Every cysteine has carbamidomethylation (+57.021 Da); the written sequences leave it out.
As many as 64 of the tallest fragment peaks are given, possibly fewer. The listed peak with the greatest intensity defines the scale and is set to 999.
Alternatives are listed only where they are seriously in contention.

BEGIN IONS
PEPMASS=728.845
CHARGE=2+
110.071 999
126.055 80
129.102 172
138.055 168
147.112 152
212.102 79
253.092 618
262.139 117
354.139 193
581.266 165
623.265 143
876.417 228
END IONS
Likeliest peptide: HDTVQPNFQQDK
Posterior probability: 90%
Modifications: none
Formula: C62H93N19O22
Matched intensity: 87%
Backbone bonds with an ion: 5 of 11
Organism: Rattus norvegicus
Neutral mass: 1455.675 Da
Cleavage: one end was not made by the enzyme
Fragment matches: 110.071 immonium H; 129.102 y1-H2O; 147.112 y1; 212.102 PN internal; 253.092 b2; 262.139 y2; 354.139 b3; 581.266 b5; 876.417 y7

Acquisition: Species: Rattus norvegicus. Sample conditions: method: nanoLC-MS/MS, data-dependent acquisition, label-free. Proteins were subjected to digestion with trypsin.